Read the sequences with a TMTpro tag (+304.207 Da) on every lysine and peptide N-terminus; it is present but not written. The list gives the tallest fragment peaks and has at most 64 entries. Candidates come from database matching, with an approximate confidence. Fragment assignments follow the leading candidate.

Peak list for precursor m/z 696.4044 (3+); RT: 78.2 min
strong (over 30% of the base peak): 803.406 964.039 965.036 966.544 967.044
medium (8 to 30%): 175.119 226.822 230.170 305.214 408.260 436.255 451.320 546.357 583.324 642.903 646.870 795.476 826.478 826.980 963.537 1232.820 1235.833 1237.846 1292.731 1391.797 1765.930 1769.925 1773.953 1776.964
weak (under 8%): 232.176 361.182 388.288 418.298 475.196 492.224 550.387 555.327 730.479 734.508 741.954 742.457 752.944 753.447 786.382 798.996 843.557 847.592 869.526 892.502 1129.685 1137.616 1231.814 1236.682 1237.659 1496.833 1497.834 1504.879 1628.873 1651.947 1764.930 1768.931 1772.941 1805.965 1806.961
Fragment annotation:
| m/z | ion |
|---|---|
| 175.119 | y1+ |
| 361.182 | y3+ |
| 492.224 | y4+ |
| 803.406 | y7+ |
| 1292.731 | y9+ |
| 646.870 | y9++ |
| 1391.797 | y10+ |
| 1504.879 | y11+ |
| 752.944 | y11++ |
| 1651.947 | y12+ |
| 826.478 | y12++ |
| 436.255 | b1+ |
| 583.324 | b2+ |
| 795.476 | b4+ |
| 642.903 | b6++ |
| 741.954 | b8++ |
| 475.196 | y4-NH3+ |
| 786.382 | y7-NH3+ |
| 408.260 | a1+ |
| 555.327 | a2+ |
| 305.214 | intact tag |
| 742.457 | b8++ M+1 |
| 753.447 | y11++ M+1 |
| 826.980 | y12++ M+1 |
Candidate sequences:
1. MFIVGKPTIMGER 99%
Molecular formula: C82[13C]14H161N19[15N]4O23S2
Calculated monoisotopic mass: 2086.1928 Da
Share of listed intensity explained: 34%
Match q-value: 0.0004
Observed mass: 2086.191 Da
Order not fixed by the main ion series: G5-K6, P7-T8, G11-E12

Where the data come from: Digestion of the proteins employed trypsin. Data acquired on Orbitrap Fusion Lumos.